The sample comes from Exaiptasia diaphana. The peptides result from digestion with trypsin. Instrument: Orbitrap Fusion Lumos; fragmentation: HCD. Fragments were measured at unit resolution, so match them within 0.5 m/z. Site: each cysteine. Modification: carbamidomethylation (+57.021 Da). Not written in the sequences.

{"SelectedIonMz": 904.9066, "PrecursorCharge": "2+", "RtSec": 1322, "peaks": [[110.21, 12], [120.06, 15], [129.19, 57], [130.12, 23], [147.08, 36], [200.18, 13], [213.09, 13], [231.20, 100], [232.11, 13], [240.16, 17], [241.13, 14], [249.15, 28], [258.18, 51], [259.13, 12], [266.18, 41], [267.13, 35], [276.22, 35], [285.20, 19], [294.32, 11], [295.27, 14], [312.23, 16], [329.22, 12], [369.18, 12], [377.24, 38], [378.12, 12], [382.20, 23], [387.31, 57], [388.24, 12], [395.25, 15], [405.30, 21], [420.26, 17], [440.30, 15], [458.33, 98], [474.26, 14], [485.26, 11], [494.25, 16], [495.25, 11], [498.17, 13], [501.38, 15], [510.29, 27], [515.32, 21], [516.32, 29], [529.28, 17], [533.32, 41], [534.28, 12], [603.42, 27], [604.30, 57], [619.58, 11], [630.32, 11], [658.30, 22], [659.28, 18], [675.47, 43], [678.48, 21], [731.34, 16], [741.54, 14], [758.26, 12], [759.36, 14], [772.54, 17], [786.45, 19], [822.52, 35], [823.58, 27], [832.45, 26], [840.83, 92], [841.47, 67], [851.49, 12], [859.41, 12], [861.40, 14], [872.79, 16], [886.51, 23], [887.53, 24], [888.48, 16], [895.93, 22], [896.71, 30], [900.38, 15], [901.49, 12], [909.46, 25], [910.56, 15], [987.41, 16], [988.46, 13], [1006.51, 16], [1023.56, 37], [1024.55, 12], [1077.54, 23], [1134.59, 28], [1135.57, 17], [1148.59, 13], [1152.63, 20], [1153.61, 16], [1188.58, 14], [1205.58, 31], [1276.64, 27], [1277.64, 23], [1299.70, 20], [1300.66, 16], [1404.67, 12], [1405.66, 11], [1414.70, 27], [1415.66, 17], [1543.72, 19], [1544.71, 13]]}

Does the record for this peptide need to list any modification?
Negative.

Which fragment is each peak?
[(840.83, "y14++"), (129.19, "y1-H2O+"), (604.30, "y5+"), (258.18, "y2-H2O+"), (675.47, "y6+"), (266.18, "b2+"), (533.32, "y4+"), (377.24, "b3-H2O+"), (1023.56, "y9+"), (147.08, "y1+"), (822.52, "y7+"), (276.22, "y2+"), (1205.58, "b10+"), (516.32, "y4-NH3+"), (249.15, "b2-NH3+"), (1134.59, "b9+"), (1276.64, "b11+"), (1414.70, "y12+"), (510.29, "b4+"), (909.46, "y8+"), (1277.64, "b11+ iso1"), (895.93, "precursor-H2O++"), (405.30, "y3+"), (515.32, "y4-H2O+"), (1299.70, "y11+"), (1152.63, "y10+"), (1543.72, "y13+"), (786.45, "b6+"), (772.54, "y13++"), (1415.66, "y12+ iso1"), (1300.66, "y11+ iso1"), (1006.51, "y9-NH3+"), (1153.61, "y10+ iso1"), (987.41, "b8+"), (395.25, "b3+"), (900.38, "b7+"), (910.56, "y8+ iso1"), (120.06, "F immonium"), (1188.58, "b10-NH3+"), (1544.71, "y13+ iso1"), (1404.67, "b12+"), (534.28, "y4+ iso1"), (1024.55, "y9+ iso1"), (378.12, "b3-H2O+ iso1"), (110.21, "H immonium"), (1405.66, "b12+ iso1")]

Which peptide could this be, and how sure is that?
KHEDFENSFAAQEEK (confidence 0.99)

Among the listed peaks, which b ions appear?
b2, b3, b4, b6, b7, b8, b9, b10, b11 and b12.

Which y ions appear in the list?
y1, y2, y3, y4, y5, y6, y7, y8, y9, y10, y11, y12, y13 and y14.

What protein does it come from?
Spectrin alpha chain (A0A913XIN2), residues 512 to 526.